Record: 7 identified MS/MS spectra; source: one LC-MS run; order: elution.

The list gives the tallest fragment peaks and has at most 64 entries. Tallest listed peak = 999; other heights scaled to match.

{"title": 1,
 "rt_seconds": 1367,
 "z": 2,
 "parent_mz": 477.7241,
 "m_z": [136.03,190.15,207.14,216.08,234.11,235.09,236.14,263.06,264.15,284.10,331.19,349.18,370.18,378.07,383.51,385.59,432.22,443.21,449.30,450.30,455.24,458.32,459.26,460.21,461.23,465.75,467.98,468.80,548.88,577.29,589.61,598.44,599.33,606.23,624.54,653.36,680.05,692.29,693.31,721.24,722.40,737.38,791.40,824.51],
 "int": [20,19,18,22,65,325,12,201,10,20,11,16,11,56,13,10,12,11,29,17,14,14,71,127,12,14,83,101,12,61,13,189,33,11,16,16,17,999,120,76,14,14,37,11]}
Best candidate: YVDVEDSK [99%]
Assignments: 216.08 y2-H2O | 234.11 y2 | 235.09 a2 | 263.06 b2 | 378.07 b3 | 449.30 a4 | 459.26 b4-H2O | 460.21 y4-H2O | 468.80 precursor-H2O²⁺ | 577.29 y5 | 692.29 y6 | 693.31 y6 iso1 | 721.24 b6 | 722.40 b6 iso1 | 791.40 y7

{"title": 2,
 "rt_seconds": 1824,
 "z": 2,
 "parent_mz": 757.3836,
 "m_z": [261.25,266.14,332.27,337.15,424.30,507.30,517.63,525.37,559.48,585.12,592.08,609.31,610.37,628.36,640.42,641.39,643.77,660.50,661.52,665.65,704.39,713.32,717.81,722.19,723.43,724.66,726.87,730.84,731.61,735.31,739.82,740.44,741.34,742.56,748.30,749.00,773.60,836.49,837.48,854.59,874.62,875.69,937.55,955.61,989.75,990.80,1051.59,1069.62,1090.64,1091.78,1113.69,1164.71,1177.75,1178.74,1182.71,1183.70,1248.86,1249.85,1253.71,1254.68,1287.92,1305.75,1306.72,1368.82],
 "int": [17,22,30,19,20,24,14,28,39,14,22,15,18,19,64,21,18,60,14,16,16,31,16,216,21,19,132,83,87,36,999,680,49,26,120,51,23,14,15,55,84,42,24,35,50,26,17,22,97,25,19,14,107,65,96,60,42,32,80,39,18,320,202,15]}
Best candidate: AHGASTDTLTNIANK [99%]
Assignments: 261.25 y2 | 266.14 b3 | 332.27 y3 | 424.30 b5 | 507.30 b6-H2O | 525.37 b6 | 559.48 y5 | 640.42 b7 | 641.39 b7 iso1 | 660.50 y6 | 661.52 y6 iso1 | 722.19 y14²⁺ | 748.30 precursor-H2O²⁺ | 773.60 y7 | 836.49 b9-H2O | 854.59 b9 | 874.62 y8 | 875.69 y8 iso1 | 937.55 b10-H2O | 955.61 b10 | 989.75 y9 | 990.80 y9 iso1 | 1051.59 b11-H2O | 1069.62 b11 | 1090.64 y10 | 1091.78 y10 iso1 | 1164.71 b12-H2O | 1177.75 y11 | 1178.74 y11 iso1 | 1182.71 b12 | 1183.70 b12 iso1 | 1248.86 y12 | 1249.85 y12 iso1 | 1253.71 b13 | 1254.68 b13 iso1 | 1305.75 y13 | 1306.72 y13 iso1

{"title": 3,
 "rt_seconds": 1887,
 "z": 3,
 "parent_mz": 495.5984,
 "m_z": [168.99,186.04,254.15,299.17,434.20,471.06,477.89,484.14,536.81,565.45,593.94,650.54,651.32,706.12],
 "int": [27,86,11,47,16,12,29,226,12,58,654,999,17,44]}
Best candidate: GQLGGDVVADGVNKR [90%]
Assignments: 168.99 b2-NH3 | 186.04 b2 | 299.17 b3 | 565.45 y11²⁺ | 593.94 y12²⁺ | 650.54 y13²⁺

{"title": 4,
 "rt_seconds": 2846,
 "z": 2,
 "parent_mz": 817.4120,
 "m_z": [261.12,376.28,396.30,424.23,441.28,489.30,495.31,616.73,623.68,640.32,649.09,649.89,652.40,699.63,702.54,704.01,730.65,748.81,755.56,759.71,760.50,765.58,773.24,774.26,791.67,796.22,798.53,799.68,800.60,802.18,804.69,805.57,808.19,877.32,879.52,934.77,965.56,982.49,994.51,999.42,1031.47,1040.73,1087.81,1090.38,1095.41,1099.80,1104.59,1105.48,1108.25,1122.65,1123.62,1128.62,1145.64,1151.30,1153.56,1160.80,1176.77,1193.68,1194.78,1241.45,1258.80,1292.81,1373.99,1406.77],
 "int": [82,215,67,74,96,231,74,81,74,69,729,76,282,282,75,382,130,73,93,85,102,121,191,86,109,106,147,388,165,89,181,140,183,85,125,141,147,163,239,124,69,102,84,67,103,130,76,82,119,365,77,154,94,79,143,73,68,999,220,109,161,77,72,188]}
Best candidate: NLGGVAQDNLYIDNK [99%]
Assignments: 261.12 y2 | 376.28 y3 | 424.23 b5-NH3 | 441.28 b5 | 489.30 y4 | 495.31 b6-NH3 | 640.32 b7 | 652.40 y5 | 704.01 y13²⁺ | 755.56 b8 | 760.50 y14²⁺ | 765.58 y6 | 879.52 y7 | 965.56 b10-NH3 | 982.49 b10 | 994.51 y8 | 1104.59 y9-H2O | 1122.65 y9 | 1123.62 y9 iso1 | 1128.62 b11-NH3 | 1145.64 b11 | 1176.77 y10-NH3 | 1193.68 y10 | 1194.78 y10 iso1 | 1258.80 b12 | 1292.81 y11 | 1406.77 y13

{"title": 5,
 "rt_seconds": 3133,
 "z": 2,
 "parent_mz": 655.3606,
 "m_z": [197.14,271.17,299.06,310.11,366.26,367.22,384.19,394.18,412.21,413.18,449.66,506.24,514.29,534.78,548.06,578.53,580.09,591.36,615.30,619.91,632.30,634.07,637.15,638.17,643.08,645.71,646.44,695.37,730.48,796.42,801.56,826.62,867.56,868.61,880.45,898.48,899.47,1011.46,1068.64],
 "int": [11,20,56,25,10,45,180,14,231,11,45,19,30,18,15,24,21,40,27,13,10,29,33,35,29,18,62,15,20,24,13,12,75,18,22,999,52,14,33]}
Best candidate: GALGLPADTPLER [99%]
Assignments: 271.17 a4 | 299.06 b4 | 384.19 a5 | 412.21 b5 | 413.18 b5 iso1 | 449.66 y8²⁺ | 514.29 y4 | 591.36 y11²⁺ | 615.30 y5 | 646.44 precursor-H2O²⁺ | 695.37 b8 | 730.48 y6 | 796.42 b9 | 880.45 y8-H2O | 898.48 y8 | 899.47 y8 iso1 | 1068.64 y10

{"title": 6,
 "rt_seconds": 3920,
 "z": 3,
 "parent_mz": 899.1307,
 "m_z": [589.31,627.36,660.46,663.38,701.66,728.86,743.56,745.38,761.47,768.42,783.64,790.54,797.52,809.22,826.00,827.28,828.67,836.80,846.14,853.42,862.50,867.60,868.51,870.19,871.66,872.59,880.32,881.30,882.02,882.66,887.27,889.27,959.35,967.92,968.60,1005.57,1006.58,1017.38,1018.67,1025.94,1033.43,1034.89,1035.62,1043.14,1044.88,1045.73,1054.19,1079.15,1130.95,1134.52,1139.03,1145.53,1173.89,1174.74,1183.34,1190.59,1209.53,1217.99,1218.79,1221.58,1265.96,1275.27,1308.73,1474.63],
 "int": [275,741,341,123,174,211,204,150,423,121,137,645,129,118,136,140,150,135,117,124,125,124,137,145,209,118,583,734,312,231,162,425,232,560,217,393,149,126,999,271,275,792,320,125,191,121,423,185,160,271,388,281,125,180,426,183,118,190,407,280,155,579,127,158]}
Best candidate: AYLAGLATPVESSTLSESQYPQAALK [90%]
Assignments: 589.31 b6 | 627.36 y6 | 660.46 b7 | 728.86 b15-H2O²⁺ | 761.47 b8 | 790.54 y7 | 846.14 b17²⁺ | 870.19 y16²⁺ | 889.27 b18²⁺ | 967.92 y18²⁺ | 1005.57 y9 | 1006.58 y9 iso1 | 1018.67 y19²⁺ | 1034.89 b20²⁺ | 1054.19 y20²⁺ | 1134.52 y10 | 1139.03 y22²⁺ | 1174.74 y23²⁺ | 1183.34 b23²⁺ | 1218.79 b24²⁺ | 1221.58 y11 | 1275.27 b25²⁺

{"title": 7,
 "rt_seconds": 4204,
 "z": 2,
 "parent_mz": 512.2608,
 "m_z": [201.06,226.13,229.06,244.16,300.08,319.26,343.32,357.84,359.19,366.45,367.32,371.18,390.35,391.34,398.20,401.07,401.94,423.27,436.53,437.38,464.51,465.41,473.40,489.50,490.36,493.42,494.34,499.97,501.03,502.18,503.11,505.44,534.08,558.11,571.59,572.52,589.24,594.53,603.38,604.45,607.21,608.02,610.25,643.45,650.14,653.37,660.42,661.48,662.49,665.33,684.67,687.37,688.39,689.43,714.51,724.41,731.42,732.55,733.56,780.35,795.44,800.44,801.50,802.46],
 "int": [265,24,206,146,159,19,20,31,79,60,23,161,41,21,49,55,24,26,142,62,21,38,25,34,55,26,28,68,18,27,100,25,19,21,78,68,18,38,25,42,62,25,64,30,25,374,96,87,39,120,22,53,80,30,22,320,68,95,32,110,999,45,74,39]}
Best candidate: DIAAFFDPK [99%]
Assignments: 201.06 a2 | 226.13 y2-H2O | 229.06 b2 | 244.16 y2 | 300.08 b3 | 359.19 y3 | 371.18 b4 | 503.11 precursor-H2O²⁺ | 653.37 y5 | 665.33 b6 | 724.41 y6 | 780.35 b7 | 795.44 y7

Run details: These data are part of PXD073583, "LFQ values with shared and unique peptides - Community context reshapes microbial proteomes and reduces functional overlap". Cell pellets sonicated, proteins separated by SDS-PAGE with in-gel digestion, or S-Trap plus basic pH reversed-phase fractionation for pairwise pellets; supernatants enriched with StrataClean beads then gel. C18 nanoLC, CID data-dependent MS/MS on LTQ Orbitrap, Velos Pro or Elite. Sample conditions: medium: YCFA medium. Digestion of the proteins employed trypsin. Ion dissociation was performed by CID. Low-resolution MS/MS; allow 0.5 m/z on fragment masses.